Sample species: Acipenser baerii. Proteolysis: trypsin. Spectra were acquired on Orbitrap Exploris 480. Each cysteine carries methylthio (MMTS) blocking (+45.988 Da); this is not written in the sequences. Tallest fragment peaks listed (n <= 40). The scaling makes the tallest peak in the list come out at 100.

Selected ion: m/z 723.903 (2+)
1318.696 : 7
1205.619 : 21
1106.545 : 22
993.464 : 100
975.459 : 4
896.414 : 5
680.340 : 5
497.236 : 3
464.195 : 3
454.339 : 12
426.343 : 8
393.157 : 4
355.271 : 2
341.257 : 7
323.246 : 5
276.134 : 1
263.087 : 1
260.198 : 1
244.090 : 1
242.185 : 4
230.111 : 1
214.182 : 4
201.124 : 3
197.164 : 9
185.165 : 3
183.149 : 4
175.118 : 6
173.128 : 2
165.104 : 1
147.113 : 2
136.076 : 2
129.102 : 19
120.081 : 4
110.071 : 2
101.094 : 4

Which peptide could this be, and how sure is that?
KLVIPSELGYGDR
Posterior probability: 99%

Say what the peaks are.
136.076 -> imm Y, 175.118 -> y1+, 242.185 -> b2+, 323.246 -> b3-H2O+, 341.257 -> b3+, 426.343 -> a4+, 454.339 -> b4+, 497.236 -> y9++, 680.340 -> y6+, 896.414 -> y8+, 975.459 -> y9-H2O+, 993.464 -> y9+, 1106.545 -> y10+, 1205.619 -> y11+, 1318.696 -> y12+

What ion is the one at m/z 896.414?
The ion y8+ gives the peak at m/z 896.414; it corresponds to the last 8 residues (SELGYGDR), charge 1+.